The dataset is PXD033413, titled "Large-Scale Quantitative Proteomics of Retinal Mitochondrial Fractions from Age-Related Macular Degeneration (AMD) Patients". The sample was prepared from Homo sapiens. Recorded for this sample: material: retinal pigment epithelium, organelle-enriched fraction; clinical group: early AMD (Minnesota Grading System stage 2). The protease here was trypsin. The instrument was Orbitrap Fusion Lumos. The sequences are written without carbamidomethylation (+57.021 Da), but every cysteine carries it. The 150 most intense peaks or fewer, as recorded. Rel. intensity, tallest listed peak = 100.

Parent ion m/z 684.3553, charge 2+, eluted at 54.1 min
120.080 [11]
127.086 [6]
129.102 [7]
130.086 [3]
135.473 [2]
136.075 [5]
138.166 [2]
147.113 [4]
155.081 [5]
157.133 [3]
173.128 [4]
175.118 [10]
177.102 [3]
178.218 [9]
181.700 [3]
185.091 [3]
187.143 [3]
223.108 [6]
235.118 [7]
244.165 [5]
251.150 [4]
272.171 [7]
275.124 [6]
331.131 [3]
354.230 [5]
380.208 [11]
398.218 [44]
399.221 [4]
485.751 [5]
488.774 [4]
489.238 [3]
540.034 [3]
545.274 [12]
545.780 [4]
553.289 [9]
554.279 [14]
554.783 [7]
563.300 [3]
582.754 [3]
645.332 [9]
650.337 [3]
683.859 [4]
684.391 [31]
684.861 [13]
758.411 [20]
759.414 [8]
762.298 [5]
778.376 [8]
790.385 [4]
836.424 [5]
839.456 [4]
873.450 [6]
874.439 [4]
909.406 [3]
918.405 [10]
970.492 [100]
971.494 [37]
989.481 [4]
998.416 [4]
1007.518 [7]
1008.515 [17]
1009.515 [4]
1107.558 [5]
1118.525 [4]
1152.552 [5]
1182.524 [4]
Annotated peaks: y10 (970.492), b3 (398.218), y10 isotope (971.494), y8 (758.411), y11 2+ (554.279), y11-H2O 2+ (545.274), F immonium (120.080), b3-H2O (380.208), y1 (175.118), y7 (645.332), y8 isotope (759.414), y11 2+ isotope (554.783), internal-HP (235.118), y9 (873.450), y11 (1107.558), y10 2+ (485.751), y11-H2O 2+ isotope (545.780), b3 isotope (399.221), internal-LH (251.150), y5 (489.238)
Possible peptides:
#1 FLHPDLGVGGAER	99%
PTMs: none
Formula: C61H94N18O18
Mass error: -2.4 ppm
Bond coverage: 7 of 12
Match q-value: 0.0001
Source protein: Alpha-1,3/1,6-mannosyltransferase ALG2 (ALG2, Q9H553)
Taxon: Homo sapiens
Neutral mass: 1366.696 Da
Order taken from the database: F1-L2, G7-V8, G9-E12